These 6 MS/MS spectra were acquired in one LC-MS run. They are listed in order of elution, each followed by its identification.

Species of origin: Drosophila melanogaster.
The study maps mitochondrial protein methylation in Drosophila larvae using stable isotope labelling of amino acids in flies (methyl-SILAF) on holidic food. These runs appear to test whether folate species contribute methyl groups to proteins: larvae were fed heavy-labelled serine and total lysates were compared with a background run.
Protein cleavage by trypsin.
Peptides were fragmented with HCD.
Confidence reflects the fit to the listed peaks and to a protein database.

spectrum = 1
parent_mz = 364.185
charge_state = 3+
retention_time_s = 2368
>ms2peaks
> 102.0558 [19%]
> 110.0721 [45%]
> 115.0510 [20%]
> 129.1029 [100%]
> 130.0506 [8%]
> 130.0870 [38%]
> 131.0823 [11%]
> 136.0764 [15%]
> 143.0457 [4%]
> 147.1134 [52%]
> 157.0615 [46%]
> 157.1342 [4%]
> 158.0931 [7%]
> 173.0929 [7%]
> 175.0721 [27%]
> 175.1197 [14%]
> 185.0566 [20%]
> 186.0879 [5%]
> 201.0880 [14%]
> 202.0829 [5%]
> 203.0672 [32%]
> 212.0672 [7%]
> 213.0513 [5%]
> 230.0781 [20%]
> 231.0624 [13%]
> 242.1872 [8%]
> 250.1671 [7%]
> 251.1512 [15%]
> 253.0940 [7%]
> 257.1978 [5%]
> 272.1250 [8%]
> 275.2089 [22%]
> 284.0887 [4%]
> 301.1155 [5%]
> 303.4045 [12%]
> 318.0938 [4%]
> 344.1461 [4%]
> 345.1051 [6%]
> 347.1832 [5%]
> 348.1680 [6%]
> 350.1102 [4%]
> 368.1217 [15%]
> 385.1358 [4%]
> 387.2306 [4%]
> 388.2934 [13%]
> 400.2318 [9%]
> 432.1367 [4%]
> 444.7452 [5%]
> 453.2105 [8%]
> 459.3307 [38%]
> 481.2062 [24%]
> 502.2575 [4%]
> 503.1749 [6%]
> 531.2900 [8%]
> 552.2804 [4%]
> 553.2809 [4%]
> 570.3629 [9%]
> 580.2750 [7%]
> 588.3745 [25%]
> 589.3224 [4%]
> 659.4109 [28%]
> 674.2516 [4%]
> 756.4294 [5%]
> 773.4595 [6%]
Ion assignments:
147.1134 → y1 +K
275.2089 → y2 +K
388.2934 → y3 +L
459.3307 → y4 +A
588.3745 → y5 +E
659.4109 → y6 +A
773.4595 → y7 +N
387.2306 → y7(2+)
444.7452 → y8(2+) +D
502.2575 → y9(2+) +D
203.0672 → b2 +SD
318.0938 → b3 +D
432.1367 → b4 +N
503.1749 → b5 +A
129.1029 → y1-H2O
130.0870 → y1-NH3
257.1978 → y2-H2O
570.3629 → y5-H2O
756.4294 → y7-NH3
185.0566 → b2-H2O
175.0721 → a2
272.1250 → int AEA
301.1155 → int DNA
345.1051 → int DDN
102.0558 → Imm-E
Rank 1: SDDNAEALKK (confident)

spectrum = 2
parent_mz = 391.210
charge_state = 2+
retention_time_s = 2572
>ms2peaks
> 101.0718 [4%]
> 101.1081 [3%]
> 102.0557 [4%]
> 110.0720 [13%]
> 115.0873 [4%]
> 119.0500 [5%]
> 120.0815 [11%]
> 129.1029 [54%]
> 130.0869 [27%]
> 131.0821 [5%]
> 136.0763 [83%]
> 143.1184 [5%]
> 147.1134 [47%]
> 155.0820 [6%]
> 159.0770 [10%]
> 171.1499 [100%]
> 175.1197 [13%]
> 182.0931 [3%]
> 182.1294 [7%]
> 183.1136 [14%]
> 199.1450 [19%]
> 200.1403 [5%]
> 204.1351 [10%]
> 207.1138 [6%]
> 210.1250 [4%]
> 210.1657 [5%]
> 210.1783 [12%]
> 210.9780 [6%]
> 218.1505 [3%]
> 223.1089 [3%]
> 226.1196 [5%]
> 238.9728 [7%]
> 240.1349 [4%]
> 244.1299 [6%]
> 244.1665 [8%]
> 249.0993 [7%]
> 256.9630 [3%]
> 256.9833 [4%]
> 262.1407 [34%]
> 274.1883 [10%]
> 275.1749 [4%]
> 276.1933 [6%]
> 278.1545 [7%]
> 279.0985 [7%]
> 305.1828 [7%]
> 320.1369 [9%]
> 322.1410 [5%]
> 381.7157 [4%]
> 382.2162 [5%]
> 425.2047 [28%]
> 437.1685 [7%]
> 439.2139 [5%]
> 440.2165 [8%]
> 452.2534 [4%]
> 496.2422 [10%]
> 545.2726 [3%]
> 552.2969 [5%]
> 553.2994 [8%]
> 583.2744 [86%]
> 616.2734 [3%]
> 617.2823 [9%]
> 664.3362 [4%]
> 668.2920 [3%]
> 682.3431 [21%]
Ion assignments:
147.1134 → y1 +K
262.1407 → y2 +D
425.2047 → y3 +Y
496.2422 → y4 +A
583.2744 → y5 +S
682.3431 → y6 +V
199.1450 → b2 +VV
129.1029 → y1-H2O
130.0869 → y1-NH3
244.1299 → y2-H2O
664.3362 → y6-H2O
171.1499 → a2
131.0821 → int SA-CO
159.0770 → int SA
279.0985 → int YD
322.1410 → int SAY
437.1685 → int SAYD
101.1081 → Imm-K
136.0763 → Imm-Y
Rank 1: VVSAYDK (confident)

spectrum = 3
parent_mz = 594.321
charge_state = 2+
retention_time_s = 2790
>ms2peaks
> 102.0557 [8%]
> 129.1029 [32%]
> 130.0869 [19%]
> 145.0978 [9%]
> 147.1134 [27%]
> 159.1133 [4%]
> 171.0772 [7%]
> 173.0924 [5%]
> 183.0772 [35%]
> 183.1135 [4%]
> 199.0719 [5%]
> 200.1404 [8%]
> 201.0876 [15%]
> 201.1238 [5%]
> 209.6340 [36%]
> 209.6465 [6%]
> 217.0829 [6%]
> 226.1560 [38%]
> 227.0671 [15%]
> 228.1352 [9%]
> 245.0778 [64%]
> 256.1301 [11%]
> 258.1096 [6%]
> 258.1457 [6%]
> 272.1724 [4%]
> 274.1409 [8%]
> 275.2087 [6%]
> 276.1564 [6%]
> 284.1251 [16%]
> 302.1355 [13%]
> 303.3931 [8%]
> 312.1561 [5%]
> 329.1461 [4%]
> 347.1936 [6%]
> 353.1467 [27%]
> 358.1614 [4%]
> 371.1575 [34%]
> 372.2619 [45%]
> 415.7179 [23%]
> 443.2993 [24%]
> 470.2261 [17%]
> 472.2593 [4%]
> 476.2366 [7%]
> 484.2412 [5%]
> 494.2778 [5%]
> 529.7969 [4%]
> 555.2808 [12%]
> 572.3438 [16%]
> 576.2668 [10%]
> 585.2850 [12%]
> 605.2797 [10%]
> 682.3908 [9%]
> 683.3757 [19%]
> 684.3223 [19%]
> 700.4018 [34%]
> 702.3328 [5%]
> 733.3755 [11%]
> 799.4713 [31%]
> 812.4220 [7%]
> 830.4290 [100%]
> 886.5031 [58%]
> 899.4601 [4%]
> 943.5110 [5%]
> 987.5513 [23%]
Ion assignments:
147.1134 → y1 +K
275.2087 → y2 +K
372.2619 → y3 +P
443.2993 → y4 +A
572.3438 → y5 +E
700.4018 → y6 +Q
799.4713 → y7 +V
886.5031 → y8 +S
987.5513 → y9 +T
494.2778 → y9(2+)
529.7969 → y10(2+) +A
201.0876 → b2 +(+42.01)-SA
302.1355 → b3 +T
129.1029 → y1-H2O
130.0869 → y1-NH3
682.3908 → y6-H2O
683.3757 → y6-NH3
183.0772 → b2-H2O
284.1251 → b3-H2O
371.1575 → b4-H2O
470.2261 → b5-H2O
102.0557 → a1
173.0924 → a2
274.1409 → a3
200.1404 → int VQ-CO
226.1560 → int PK
228.1352 → int VQ
258.1096 → int QE
329.1461 → int QEA
Rank 1: (+42.01)-SATSVQEAPKK (confident)

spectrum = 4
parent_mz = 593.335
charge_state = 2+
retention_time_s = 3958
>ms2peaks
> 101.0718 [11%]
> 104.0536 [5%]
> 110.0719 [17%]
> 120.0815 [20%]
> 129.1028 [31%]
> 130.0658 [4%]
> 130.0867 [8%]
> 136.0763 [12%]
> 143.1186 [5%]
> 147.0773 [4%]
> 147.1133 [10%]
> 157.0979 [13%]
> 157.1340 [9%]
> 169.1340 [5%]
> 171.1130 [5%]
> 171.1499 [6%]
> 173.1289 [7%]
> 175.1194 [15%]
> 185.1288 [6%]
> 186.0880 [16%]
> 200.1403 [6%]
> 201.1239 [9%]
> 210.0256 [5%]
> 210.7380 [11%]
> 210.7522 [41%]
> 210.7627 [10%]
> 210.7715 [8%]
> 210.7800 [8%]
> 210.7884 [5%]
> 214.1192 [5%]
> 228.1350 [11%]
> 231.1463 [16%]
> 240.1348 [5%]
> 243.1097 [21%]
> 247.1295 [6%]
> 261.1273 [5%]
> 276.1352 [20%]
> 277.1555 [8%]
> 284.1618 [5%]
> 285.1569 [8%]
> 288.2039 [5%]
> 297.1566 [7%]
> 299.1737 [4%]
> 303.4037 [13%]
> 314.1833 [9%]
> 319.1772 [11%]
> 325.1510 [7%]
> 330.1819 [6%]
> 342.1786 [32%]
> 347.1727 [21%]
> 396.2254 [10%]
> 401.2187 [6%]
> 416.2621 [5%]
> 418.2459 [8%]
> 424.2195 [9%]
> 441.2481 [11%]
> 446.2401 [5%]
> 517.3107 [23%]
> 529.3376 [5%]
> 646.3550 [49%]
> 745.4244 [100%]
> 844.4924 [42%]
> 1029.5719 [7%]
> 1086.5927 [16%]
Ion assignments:
175.1194 → y1 +R
288.2039 → y2 +I
416.2621 → y3 +Q
517.3107 → y4 +T
646.3550 → y5 +E
745.4244 → y6 +V
844.4924 → y7 +V
1029.5719 → y9 +GQ
1086.5927 → y10 +G
157.0979 → b2 +VG
214.1192 → b3 +G
342.1786 → b4 +Q
441.2481 → b5 +V
325.1510 → b4-NH3
424.2195 → b5-NH3
129.1028 → a2
314.1833 → a4
186.0880 → int GQ
200.1403 → int QV-CO
228.1350 → int QV
243.1097 → int GGQ
285.1569 → int GQV
101.0718 → Imm-Q
Rank 1: VGGQVVETQIR (confident)

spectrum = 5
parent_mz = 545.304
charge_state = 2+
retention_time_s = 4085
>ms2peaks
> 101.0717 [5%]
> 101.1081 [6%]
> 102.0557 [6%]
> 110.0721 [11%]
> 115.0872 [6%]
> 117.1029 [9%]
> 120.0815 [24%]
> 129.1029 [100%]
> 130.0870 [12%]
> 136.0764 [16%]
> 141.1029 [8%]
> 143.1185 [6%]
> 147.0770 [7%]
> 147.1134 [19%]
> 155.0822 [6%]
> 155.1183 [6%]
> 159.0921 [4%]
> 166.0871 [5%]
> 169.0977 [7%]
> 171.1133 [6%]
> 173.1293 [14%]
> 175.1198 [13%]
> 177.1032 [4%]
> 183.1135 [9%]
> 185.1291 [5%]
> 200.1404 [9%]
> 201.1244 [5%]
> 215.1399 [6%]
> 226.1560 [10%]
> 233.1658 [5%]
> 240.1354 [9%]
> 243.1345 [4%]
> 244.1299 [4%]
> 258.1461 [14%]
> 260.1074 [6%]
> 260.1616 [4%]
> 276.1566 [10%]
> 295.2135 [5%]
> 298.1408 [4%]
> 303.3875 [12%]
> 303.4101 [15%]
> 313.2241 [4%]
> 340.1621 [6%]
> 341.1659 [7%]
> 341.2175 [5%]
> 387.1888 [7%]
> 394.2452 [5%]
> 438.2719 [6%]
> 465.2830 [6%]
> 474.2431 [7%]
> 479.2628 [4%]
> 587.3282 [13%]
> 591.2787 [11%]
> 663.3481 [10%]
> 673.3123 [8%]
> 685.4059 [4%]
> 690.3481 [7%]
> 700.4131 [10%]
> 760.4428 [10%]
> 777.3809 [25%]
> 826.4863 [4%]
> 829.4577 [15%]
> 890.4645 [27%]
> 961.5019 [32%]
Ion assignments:
147.1134 → y1 +K
276.1566 → y2 +E
591.2787 → y4 +WE
690.3481 → y5 +V
777.3809 → y6 +S
890.4645 → y7 +I
961.5019 → y8 +A
200.1404 → b2 +KA
313.2241 → b3 +I
685.4059 → b6 +SVW
129.1029 → y1-H2O
130.0870 → y1-NH3
258.1461 → y2-H2O
387.1888 → y3-H2O
183.1135 → b2-NH3
295.2135 → b3-H2O
101.1081 → a1
102.0557 → Imm-E
159.0921 → Imm-W
Rank 1: KAISVWEEK (confident)

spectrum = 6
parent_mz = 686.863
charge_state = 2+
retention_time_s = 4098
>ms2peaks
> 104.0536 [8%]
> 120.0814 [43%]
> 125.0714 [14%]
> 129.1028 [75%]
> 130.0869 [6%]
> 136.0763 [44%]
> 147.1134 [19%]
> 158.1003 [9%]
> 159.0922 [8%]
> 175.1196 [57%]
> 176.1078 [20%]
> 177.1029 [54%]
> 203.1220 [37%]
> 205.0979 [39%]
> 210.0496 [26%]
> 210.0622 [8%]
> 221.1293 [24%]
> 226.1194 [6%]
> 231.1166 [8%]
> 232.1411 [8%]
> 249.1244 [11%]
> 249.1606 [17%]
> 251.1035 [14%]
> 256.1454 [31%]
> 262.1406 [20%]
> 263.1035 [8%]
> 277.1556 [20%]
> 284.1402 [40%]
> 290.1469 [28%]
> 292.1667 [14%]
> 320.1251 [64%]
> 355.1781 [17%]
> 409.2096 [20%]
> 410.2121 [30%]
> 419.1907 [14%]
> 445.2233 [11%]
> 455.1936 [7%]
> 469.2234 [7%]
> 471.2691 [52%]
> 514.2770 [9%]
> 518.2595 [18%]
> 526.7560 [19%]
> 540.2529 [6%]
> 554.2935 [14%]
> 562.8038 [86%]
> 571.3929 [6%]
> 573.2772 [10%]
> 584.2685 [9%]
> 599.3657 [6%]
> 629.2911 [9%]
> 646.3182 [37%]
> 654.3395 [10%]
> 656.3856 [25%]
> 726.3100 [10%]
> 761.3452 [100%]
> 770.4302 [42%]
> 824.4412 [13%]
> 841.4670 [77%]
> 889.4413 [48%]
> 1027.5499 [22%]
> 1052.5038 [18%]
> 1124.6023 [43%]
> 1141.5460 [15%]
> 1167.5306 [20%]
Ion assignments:
175.1196 → y1 +R
471.2691 → y4 +PAQ
599.3657 → y5 +K
656.3856 → y6 +G
770.4302 → y7 +N
841.4670 → y8 +A
1027.5499 → y9 +W
514.2770 → y9(2+)
1124.6023 → y10 +P
562.8038 → y10(2+)
249.1244 → b2 +FT
824.4412 → y8-NH3
554.2935 → y10-NH3(2+)
231.1166 → b2-H2O
221.1293 → a2
355.1781 → int PWA
469.2234 → int PWAN
654.3395 → int PWANGK
120.0814 → Imm-F
159.0922 → Imm-W
Rank 1: FTPWANGKPAQR (confident)